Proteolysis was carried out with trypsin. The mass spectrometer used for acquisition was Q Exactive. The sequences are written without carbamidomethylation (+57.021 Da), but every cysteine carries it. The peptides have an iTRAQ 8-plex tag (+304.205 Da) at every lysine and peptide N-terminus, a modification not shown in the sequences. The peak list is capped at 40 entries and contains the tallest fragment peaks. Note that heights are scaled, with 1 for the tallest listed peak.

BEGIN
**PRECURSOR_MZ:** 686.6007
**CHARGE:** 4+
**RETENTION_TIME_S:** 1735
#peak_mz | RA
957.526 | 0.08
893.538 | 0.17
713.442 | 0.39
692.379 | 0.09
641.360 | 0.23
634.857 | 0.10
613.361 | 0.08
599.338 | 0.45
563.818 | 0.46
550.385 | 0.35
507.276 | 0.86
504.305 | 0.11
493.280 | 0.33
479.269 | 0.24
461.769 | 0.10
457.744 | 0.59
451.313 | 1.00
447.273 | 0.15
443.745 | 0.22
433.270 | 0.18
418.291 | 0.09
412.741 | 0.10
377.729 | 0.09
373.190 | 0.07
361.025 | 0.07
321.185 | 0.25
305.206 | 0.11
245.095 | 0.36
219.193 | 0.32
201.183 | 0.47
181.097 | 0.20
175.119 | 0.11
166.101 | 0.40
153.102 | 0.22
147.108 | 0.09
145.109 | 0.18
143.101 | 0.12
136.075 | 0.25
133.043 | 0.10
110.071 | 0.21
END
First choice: QAHLCVLASNCDEPMYVK - near certain, 99%
Monoisotopic mass: 2742.3753 Da | Mass error: -0.6 ppm | Bond coverage: 11 of 17 | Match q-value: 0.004 | Observed mass: 2742.374 Da | Order not fixed by the main ion series: S9-M15
Peak assignments: 110.071 [imm(H)]; 133.043 [imm(C(cam))]; 136.075 [imm(Y)]; 321.185 [b(3)^2+]; 373.190 [int(LCV)]; 377.729 [b(4)^2+]; 433.270 [b(1)]; 451.313 [y(1)]; 457.744 [b(5)^2+]; 504.305 [b(2)]; 507.276 [b(6)^2+]; 550.385 [y(2)]; 563.818 [b(7)^2+]; 599.338 [b(8)^2+]; 613.361 [a(3)]; 641.360 [b(3)]; 713.442 [y(3)]